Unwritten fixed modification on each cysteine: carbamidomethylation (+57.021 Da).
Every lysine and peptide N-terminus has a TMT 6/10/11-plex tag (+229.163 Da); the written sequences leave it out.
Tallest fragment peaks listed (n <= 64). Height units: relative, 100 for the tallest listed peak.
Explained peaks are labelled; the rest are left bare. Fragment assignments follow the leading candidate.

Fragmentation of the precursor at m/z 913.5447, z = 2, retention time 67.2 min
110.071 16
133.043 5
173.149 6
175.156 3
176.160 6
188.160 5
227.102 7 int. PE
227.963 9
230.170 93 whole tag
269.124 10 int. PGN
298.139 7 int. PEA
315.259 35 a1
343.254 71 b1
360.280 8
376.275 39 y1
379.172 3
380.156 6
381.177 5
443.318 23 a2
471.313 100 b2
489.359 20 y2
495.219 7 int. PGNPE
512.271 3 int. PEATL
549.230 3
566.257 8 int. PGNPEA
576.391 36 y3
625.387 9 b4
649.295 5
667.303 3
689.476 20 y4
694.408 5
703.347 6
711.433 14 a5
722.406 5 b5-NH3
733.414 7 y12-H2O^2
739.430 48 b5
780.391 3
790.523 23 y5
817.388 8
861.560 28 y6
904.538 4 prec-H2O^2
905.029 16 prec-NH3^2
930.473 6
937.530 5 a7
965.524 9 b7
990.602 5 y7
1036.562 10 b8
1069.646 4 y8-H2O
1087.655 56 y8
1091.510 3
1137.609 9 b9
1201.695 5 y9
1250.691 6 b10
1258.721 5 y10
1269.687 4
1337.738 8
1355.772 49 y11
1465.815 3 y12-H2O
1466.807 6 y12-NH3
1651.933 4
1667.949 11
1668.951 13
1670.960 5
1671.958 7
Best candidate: LQPGNPEATLSLK
P(correct): 99%
Modified residues: only the fixed ones | Chemical formula: C76[13C]8H142N18[15N]2O24 | Mass error: +1.8 ppm | Bonds covered: 12 of 12 | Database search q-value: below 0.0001 | Taxon: Drosophila melanogaster | Measured neutral mass: 1825.075 Da

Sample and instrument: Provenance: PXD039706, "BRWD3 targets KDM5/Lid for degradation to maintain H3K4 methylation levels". Material from Drosophila melanogaster was analysed. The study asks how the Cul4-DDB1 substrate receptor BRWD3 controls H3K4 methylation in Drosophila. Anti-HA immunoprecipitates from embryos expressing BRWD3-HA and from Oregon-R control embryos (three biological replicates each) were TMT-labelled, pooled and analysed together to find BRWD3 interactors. Recorded for this sample: material: embryos; time: 18-24 h after egg laying; extract: anti-HA immunoprecipitation; mixed conditions: BRWD3-HA IP and Oregon-R control IP, 3 replicates each. Enzyme: trypsin. Acquisition: HCD on Orbitrap Fusion.